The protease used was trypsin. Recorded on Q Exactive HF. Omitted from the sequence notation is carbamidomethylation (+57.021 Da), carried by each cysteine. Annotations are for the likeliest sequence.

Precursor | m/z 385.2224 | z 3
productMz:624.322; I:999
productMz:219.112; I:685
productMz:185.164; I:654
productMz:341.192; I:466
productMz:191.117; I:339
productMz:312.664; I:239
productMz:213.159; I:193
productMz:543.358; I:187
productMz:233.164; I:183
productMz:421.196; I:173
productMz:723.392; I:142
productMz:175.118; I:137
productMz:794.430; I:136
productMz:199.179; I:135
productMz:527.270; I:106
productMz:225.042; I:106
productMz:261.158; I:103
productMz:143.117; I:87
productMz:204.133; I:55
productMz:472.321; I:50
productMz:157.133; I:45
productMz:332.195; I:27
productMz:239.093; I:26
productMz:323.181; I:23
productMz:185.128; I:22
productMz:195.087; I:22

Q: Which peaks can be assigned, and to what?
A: y2+ +GK = 204.133, y3+ +H = 341.192, y4+ +W = 527.270, y5+ +P = 624.322, y5++ = 312.664, y6+ +V = 723.392, y7+ +A = 794.430, b2+ +VL = 213.159, y3-H2O+ = 323.181, a2+ = 185.164, int FA-CO = 191.117, int HG = 195.087, int FA = 219.112, int LF-CO = 233.164, int LF = 261.158, int LFA = 332.195, int PWH = 421.196

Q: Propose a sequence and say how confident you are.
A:
- VLFAVPWHGK [0.99]

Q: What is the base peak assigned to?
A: Peak m/z 624.322 -> y5+: the last 5 residues (PWHGK), charge 1+.

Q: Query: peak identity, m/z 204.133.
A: m/z 204.133 is labelled y2+, which refers to the last 2 residues (GK), charge 1+.

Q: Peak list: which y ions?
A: y2, y3, y4, y5, y6 and y7.

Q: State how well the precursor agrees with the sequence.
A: Since the calculated m/z is 385.2221, the error works out to +0.8 ppm.